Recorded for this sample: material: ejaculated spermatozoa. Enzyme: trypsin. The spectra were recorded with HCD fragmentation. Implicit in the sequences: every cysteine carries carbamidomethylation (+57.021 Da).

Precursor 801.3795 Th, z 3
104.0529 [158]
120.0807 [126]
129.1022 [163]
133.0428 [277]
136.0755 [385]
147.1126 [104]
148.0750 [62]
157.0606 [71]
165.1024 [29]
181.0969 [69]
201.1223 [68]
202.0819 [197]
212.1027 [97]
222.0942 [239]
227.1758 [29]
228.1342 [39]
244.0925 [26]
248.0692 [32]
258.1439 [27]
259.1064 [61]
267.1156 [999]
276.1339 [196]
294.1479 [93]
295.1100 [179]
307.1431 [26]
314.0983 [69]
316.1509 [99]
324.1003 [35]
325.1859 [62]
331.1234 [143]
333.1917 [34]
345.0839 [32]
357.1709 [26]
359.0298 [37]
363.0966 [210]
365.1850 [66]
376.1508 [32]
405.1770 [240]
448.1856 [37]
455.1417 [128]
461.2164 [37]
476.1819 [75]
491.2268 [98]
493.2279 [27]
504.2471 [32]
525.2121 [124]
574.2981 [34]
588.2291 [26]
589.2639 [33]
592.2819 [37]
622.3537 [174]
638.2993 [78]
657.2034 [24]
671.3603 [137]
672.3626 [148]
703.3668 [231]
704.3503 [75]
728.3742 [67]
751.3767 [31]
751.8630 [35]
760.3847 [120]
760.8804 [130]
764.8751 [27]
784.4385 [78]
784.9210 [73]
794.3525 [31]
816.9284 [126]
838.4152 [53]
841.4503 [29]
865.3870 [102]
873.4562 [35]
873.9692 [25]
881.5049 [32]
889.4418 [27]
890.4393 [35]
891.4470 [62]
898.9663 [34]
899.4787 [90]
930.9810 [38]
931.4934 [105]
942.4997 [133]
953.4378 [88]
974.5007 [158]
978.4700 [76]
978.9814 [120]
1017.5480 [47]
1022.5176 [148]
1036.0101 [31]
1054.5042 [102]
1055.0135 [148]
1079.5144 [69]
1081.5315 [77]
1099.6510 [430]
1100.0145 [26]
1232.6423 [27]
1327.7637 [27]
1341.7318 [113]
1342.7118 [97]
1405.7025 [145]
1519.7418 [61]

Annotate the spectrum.
y1 147.1126, y2 294.1479, y3 365.1850, y4 525.2121, y5 638.2993, y7 838.4152, y8 953.4378, y9 1081.5315, y12 1405.7025, y12 2+ 703.3668, y13 1519.7418, y13 2+ 760.3847, y14 2+ 816.9284, y15 2+ 873.4562, y16 2+ 930.9810, y17 2+ 974.5007, y18 2+ 1054.5042, b2 295.1100, b3 455.1417, b5 657.2034, b18 2+ 1055.0135, y1-H2O 129.1022, y4-CH4SO 461.2164, y5-CH4SO 574.2981, y8-CH4SO 889.4418, y12-CH4SO 2+ 671.3603, y13-H2O 2+ 751.3767, y13-NH3 2+ 751.8630, y14-CH4SO 2+ 784.9210, y17-CH4SO 2+ 942.4997, y18-CH4SO 2+ 1022.5176, a2 267.1156, internal-SDL 316.1509, internal-LNP 325.1859, internal-CSD-H2O 345.0839, internal-CSD 363.0966, internal-CSDL 476.1819, imm M 104.0529, imm C(cam) 133.0428, imm Y 136.0755, y13 2+ isotope 760.8804

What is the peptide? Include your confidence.
MYCSDLLNPNLKDTVICAM[+15.9949]K
Match confidence: 0.99
Runners-up: -

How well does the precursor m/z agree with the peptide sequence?
Calculated m/z: 801.3789; error: +0.7 ppm.

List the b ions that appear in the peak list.
b2, b3, b5 and b18.

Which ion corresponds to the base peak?
At m/z 267.1156 the ion is a2, which denotes the first 2 residues (MY), charge 1+, minus CO.

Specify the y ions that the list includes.
y1, y2, y3, y4, y5, y7, y8, y9, y12, y13, y14, y15, y16, y17 and y18.